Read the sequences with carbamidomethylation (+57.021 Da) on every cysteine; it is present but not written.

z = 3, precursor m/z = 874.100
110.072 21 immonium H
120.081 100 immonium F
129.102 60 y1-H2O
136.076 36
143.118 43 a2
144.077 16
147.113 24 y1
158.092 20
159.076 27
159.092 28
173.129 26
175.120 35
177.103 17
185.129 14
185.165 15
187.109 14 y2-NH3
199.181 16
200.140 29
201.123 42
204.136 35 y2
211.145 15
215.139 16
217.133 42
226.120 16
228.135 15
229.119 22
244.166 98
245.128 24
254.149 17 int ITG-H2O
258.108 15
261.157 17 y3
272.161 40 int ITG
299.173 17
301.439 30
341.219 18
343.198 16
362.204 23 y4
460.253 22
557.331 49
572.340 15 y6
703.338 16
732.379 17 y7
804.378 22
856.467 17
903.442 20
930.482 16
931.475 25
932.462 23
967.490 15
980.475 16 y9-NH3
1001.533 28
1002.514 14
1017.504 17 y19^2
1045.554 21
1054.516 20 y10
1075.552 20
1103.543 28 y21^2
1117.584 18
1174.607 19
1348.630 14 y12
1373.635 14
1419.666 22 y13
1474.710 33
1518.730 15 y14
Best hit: GLPFTATADEVVAFFGQHCPITGGK, high, 99%
PTMs: only the fixed ones
Molecular formula: C119H178N30O35S
Calculated monoisotopic mass: 2619.2792 Da
Matched intensity: 35%
Source protein: Epithelial splicing regulatory protein 1 (ESRP1, F7DV79)
Taxon: Equus caballus
Order not fixed by the main ion series: G1-F4, T5-A6, T7-V11, G16-H18, P20-I21

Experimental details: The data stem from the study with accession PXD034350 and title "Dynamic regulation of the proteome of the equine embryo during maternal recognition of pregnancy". Sample origin: Equus caballus. Sample details: material: embryo (conceptus). The peptides come from proteins digested with trypsin. Instrument: Q Exactive HF, HCD.